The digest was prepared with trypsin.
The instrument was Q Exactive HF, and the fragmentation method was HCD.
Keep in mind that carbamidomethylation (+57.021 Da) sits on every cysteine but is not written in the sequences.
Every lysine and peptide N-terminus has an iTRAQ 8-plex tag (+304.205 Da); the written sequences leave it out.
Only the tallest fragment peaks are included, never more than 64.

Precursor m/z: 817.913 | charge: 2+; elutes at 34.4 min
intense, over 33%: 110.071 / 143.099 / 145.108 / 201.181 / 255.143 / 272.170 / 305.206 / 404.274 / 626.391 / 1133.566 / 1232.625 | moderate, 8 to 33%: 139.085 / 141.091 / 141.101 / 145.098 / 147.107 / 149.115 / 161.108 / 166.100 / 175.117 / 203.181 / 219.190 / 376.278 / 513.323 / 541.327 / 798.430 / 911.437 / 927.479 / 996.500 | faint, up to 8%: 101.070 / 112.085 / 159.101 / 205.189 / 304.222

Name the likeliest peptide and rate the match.
#1 VHS(ph)EGDLLQPR | firm, 99%

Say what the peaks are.
y1 175.117, y2 272.170, y5 626.391, y7 798.430, y8 927.479, b1 404.274, b2 541.327, y2-NH3 255.143, y9-H3PO4 996.500, y10-H3PO4 1133.566, b6-H3PO4 911.437, a1 376.278, Imm-Q 101.070, Imm-H 110.071, Imm-R-NH3 112.085

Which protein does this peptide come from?
IP15948p (Dmel\CG32806, Q8IRX1), residues 135 to 145.

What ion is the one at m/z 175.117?
The ion y1 gives the peak at m/z 175.117; it corresponds to the last residue (R), charge 1+.

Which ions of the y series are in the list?
y1, y2, y5, y7 and y8.